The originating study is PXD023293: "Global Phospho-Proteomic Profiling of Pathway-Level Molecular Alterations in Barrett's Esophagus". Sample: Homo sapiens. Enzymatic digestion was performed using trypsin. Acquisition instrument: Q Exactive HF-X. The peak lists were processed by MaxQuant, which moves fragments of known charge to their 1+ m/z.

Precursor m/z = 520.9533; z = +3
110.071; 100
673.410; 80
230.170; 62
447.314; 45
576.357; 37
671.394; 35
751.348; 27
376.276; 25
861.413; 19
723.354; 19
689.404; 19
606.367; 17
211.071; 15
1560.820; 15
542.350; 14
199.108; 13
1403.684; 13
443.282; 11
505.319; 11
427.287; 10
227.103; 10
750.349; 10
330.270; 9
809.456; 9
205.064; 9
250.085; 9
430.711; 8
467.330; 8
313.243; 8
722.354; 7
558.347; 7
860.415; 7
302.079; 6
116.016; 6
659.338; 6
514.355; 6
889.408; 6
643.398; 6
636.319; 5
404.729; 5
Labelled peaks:
376.276 → y1 +K[TMT6plex]
505.319 → y2 +E
606.367 → y3 +T
443.282 → b2 +[TMT6plex]-VN
542.350 → b3 +V
671.394 → b4 +E
404.729 → b5²⁺ +H
689.404 → y4-CH4SO
514.355 → a3
643.398 → a4
110.071 → imm. H
230.170 → tag ion
Best hit: [TMT6plex]-VNVEHM[Oxidation]TEK[TMT6plex]
Estimated confidence: 99%
Formula: C61[13C]8H115N15[15N]2O21S
Backbone bonds with an ion: 7 of 8
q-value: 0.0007
Protein match: ATP-dependent 6-phosphofructokinase, liver type (PFKL, P17858)
Position in protein: 606-614
Protein's organism: Homo sapiens
Observed mass: 1559.838 Da
Order taken from the database: V1-N2